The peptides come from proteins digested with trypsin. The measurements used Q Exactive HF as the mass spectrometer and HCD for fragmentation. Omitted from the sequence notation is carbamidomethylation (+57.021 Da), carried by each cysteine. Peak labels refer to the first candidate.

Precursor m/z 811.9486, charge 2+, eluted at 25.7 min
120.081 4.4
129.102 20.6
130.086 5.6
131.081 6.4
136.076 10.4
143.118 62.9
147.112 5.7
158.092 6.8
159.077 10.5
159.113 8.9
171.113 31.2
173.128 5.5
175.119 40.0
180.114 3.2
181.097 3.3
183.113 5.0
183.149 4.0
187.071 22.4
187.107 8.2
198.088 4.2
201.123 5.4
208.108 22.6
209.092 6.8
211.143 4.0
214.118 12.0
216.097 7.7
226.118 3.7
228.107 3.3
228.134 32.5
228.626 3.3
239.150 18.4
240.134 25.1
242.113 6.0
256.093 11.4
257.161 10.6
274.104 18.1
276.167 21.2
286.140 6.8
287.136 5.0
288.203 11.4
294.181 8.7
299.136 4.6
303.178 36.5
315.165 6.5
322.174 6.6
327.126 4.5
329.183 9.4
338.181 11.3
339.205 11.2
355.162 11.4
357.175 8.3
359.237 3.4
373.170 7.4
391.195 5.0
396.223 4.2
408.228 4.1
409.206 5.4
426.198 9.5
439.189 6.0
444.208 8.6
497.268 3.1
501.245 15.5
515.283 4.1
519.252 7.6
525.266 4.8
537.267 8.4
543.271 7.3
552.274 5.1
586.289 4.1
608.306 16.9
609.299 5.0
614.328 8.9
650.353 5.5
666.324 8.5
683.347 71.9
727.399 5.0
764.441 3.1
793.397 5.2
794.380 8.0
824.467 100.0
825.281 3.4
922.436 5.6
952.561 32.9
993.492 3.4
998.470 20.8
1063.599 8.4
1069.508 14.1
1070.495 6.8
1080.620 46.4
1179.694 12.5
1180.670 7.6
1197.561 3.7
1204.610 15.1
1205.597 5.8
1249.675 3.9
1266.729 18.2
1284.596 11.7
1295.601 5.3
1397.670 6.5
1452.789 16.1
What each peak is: 175.12 -> y1 +R, 338.18 -> y2 +Y, 501.25 -> y3 +Y, 614.33 -> y4 +L, 824.47 -> y6 +PL, 952.56 -> y7 +K, 1080.62 -> y8 +Q, 1179.69 -> y9 +V, 1266.73 -> y10 +S, 1452.79 -> y12 +GE, 171.11 -> b2 +AV, 228.13 -> b3 +G, 357.18 -> b4 +E, 444.21 -> b5 +S, 543.27 -> b6 +V, 158.09 -> y1-NH3, 1063.60 -> y8-NH3, 426.20 -> b5-H2O, 525.27 -> b6-H2O, 143.12 -> a2, 329.18 -> a4, 515.28 -> a6, 159.08 -> int GE-CO, 159.11 -> int SV-CO, 183.15 -> int PL-CO, 187.07 -> int GE, 187.11 -> int SV, 211.14 -> int PL, 256.09 -> int GES-H2O, 257.16 -> int QK, 274.10 -> int GES, 286.14 -> int VGE, 315.17 -> int SVQ, 373.17 -> int VGES, 650.35 -> int PLLYY, 136.08 -> Imm-Y
Match: AVGESVQKPLLYYR, 99%
Elemental formula: C75H119N19O21; Precursor error: -0.1 ppm; Bond coverage: 11 of 13; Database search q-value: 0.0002
Likely co-fragmented peptide: QPISQAWEPPADAGR (2+, m/z 811.90): 226.12 -> b2, 303.18 -> y3, 339.21 -> b3, 683.35 -> y7, 998.47 -> y9, 1069.51 -> y10, 1197.56 -> y11, 1205.60 -> b11, 1284.60 -> y12